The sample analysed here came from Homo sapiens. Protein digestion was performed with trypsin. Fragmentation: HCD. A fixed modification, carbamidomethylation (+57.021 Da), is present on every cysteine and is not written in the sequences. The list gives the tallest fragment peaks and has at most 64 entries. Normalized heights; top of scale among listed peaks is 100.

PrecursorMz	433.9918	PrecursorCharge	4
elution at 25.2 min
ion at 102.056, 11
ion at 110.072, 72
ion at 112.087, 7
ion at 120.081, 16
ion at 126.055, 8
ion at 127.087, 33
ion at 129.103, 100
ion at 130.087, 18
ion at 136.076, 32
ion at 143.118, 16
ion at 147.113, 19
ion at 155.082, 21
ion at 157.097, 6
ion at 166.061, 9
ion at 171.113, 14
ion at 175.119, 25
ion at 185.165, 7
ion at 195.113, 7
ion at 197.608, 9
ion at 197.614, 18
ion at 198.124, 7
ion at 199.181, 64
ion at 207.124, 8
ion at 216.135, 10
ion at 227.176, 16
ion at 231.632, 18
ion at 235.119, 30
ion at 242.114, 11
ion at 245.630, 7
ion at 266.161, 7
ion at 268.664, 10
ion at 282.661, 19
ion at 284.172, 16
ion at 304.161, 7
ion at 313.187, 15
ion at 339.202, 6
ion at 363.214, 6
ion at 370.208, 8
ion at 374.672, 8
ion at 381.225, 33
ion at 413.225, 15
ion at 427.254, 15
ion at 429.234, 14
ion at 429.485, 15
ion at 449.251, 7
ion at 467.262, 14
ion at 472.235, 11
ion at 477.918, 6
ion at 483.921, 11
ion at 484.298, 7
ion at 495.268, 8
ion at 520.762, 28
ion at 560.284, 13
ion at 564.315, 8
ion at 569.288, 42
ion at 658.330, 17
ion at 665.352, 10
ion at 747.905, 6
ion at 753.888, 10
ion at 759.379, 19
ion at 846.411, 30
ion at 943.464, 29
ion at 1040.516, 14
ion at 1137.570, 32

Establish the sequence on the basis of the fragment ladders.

The precursor at m/z 433.9918, charge 4+, has a neutral mass of 1731.938 Da.

Here is the y series, read from the C-terminus and starting from water plus a proton (19.018):
y1 147.113: +128.095 = K
y2 284.172: +137.059 = H
y3 381.225: +97.053 = P
y4 495.268: +114.043 = N
y5 658.330: +163.062 = Y
y6 759.379: +101.049 = T
y7 846.411: +87.032 = S
y8 943.464: +97.053 = P
y9 1040.516: +97.052 = P
y10 1137.570: +97.054 = P
Last y ion to MH+: 595.38 = residues not identified by this step

Result: [gap 595.38]PPPSTYNPHK, incomplete where a mass is shown.

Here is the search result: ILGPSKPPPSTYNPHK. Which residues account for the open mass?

ILGPSK accounts for the 595.38 gap (calc. 595.369).
The whole peptide comes to 1731.931 Da, against 1731.938 measured.

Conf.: 99%
Peak annotations: 147.113 is y1, 284.172 is y2, 381.225 is y3, 495.268 is y4, 658.330 is y5, 759.379 is y6, 846.411 is y7, 943.464 is y8, 472.235 is y8 2+, 1040.516 is y9, 520.762 is y9 2+, 1137.570 is y10, 569.288 is y10 2+, 483.921 is y13 3+, 753.888 is y14 2+, 227.176 is b2, 129.103 is y1-H2O, 130.087 is y1-NH3, 266.161 is y2-H2O, 363.214 is y3-H2O, 560.284 is y10-H2O 2+, 199.181 is a2, 429.485 is prec-H2O 4+, 127.087 is int(GP-CO), 143.118 is int(LG-CO), 155.082 is int(GP), 171.113 is int(LG), 195.113 is int(PP), 198.124 is int(SK-H2O), 207.124 is int(PH-CO), 216.135 is int(SK), 235.119 is int(PH), 242.114 is int(GPS), 313.187 is int(PSK), 370.208 is int(GPSK), 110.072 is H immonium, 136.076 is Y immonium